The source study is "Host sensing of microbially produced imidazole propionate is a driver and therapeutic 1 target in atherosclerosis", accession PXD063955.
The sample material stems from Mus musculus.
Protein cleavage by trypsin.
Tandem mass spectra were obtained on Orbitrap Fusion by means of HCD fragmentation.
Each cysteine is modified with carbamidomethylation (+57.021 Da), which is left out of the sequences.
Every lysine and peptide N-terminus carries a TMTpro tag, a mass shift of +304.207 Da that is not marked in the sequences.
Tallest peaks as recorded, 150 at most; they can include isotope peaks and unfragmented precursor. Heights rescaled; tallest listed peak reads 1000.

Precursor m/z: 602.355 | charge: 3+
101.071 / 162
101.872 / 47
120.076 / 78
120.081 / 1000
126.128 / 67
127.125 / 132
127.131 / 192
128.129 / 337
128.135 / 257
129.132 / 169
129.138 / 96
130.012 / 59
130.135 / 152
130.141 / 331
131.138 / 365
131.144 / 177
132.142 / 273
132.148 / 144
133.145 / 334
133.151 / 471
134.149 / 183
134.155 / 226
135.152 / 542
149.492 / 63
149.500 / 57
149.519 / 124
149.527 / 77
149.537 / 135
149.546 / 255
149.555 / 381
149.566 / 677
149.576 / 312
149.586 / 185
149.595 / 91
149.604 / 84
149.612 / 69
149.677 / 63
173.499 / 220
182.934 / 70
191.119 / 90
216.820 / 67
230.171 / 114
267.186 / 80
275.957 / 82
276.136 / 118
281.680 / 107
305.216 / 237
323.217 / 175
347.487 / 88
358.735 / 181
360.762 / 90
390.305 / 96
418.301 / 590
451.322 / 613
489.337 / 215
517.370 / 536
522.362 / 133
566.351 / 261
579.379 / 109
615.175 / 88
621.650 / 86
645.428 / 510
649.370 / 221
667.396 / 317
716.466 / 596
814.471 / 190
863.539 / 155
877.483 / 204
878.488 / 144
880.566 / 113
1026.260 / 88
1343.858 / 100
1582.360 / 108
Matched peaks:
m/z 101.071: immonium Q
m/z 120.081: immonium F
m/z 126.128: reporter
m/z 127.125: reporter
m/z 127.131: reporter
m/z 128.129: reporter
m/z 128.135: reporter
m/z 129.132: reporter
m/z 129.138: reporter
m/z 130.135: reporter
m/z 130.141: reporter
m/z 131.138: reporter
m/z 131.144: reporter
m/z 132.142: reporter
m/z 132.148: reporter
m/z 133.145: reporter
m/z 133.151: reporter
m/z 134.149: reporter
m/z 134.155: reporter
m/z 135.152: reporter
m/z 276.136: int. FQ
m/z 305.216: cleaved tag
m/z 390.305: a(1)
m/z 418.301: b(1)
m/z 451.322: y(1)
m/z 517.370: b(2)
m/z 566.351: y(2)
m/z 645.428: b(3)
m/z 667.396: y(3)
m/z 716.466: b(4)
m/z 814.471: y(4)
m/z 863.539: b(5)
Top candidate: LVQAFQFTDK [0.99]
Modified residues: only the fixed ones; Molecular formula: C72[13C]14H135N15[15N]4O22; Calculated monoisotopic mass: 1804.0380 Da; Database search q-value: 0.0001; From protein: Peroxiredoxin-1 (Prdx1, P35700); Residues the ladder does not order: none